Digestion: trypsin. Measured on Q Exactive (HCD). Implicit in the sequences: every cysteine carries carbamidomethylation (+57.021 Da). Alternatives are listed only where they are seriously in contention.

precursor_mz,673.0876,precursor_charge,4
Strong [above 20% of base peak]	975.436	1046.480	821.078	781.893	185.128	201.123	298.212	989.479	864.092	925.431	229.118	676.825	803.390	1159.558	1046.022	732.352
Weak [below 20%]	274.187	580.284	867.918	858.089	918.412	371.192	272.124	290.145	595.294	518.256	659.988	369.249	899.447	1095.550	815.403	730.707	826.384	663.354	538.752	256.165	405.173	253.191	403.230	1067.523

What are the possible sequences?
1. VEN(deam)GVVIKDGDPIYLSADREDEVR: 0.95

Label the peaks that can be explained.
y2 (274.187), y3 (403.230), y4 (518.256), y9^2+ (538.752), y10^2+ (595.294), y11^2+ (676.825), y13^2+ (781.893), y15^2+ (867.918), y16^2+ (925.431), y17^3+ (659.988), y18^2+ (1046.022), y19^2+ (1095.550), y19^3+ (730.707), y22^3+ (821.078), y23^3+ (864.092), b2 (229.118), a2 (201.123), int GVV (256.165), int N(deam)GV (272.124), int GVVI (369.249), int N(deam)GVV (371.192)

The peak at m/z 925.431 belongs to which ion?
At m/z 925.431 the ion is y16^2+, which denotes the last 16 residues (DGDPIYLSADREDEVR), charge 2+.

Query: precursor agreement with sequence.
The calculated m/z equals 673.0883; accordingly, the error equals -1.1 ppm.